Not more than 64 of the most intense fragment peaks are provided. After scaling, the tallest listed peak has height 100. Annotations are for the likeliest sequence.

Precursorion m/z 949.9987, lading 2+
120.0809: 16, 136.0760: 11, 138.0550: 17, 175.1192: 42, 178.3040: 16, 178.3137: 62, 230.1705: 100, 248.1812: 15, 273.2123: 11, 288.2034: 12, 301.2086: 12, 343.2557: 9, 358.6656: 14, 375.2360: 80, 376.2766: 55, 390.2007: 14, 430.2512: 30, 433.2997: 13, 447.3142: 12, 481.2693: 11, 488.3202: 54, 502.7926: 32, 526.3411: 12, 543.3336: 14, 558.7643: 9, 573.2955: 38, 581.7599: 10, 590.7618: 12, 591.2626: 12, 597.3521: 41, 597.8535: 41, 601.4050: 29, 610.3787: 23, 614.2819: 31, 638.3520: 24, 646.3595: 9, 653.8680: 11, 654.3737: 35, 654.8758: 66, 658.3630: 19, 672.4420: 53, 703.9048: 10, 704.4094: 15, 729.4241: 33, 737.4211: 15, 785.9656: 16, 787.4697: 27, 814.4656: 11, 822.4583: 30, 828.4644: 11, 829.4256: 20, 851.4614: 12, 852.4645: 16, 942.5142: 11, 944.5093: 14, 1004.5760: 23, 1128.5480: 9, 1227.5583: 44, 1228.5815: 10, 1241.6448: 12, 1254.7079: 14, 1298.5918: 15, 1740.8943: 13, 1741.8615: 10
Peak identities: y1 +R = 175.1192 | y2 +I = 288.2034 | y3 +S = 375.2360 | y4 +I = 488.3202 | y5 +L = 601.4050 | y6 +A = 672.4420 | y7 +D = 787.4697 | y10 +RFC(triox) = 1241.6448 | b1 +(tmt)-A = 301.2086 | b2 +E = 430.2512 | b3 +L = 543.3336 | b4 +D = 658.3630 | b5 +R = 814.4656 | b8 +FC(triox)D = 1227.5583 | b8++ = 614.2819 | b9 +A = 1298.5918 | b6-NH3 = 944.5093 | a1 = 273.2123 | immonium F = 120.0809 | tag ion = 230.1705
Likeliest peptide: (tmt)-AELDRFC(triox)DALISIR [90%]
Modifications: a TMT 6/10/11-plex tag on the N-terminus and trioxidation on C7
Mass error: +3.0 ppm
Explained intensity: 41%
Stretches of unproven order: F6-C7

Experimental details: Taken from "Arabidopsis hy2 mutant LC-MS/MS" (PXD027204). The sample was sourced from Arabidopsis thaliana. Sample details: strain: Col-4; material: seedlings; genotype: wild type; medium: half-strength Murashige and Skoog, 1% sucrose, agar; fraction: 5. The enzyme used for digestion was trypsin. Spectra from Orbitrap Fusion Lumos, fragmentation method HCD.